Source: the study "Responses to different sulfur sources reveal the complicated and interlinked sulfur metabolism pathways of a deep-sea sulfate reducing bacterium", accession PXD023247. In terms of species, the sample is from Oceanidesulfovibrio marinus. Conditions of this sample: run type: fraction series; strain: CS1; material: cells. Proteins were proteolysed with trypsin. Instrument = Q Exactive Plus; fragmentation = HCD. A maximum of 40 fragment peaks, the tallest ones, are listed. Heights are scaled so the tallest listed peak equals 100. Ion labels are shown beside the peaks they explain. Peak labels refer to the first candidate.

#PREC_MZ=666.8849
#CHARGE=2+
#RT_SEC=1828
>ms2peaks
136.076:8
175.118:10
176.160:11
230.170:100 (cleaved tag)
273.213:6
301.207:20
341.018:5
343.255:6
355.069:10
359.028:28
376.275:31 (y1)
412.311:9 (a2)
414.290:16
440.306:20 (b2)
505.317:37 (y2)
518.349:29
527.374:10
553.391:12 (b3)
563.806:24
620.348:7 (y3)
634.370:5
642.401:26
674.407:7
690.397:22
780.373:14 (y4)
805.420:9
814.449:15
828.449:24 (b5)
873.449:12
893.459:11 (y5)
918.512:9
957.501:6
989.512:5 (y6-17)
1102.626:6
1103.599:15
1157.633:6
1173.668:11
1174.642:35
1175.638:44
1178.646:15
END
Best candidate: (+229.16)-PILC(+57.02)DEK(+229.16) - confident
Modifications: a TMT 6/10/11-plex tag on the N-terminus, carbamidomethylation on C4 and a TMT 6/10/11-plex tag on K7 | Mass error: +2.1 ppm | Explained intensity: 39% | Backbone bonds with an ion: 5 of 6 | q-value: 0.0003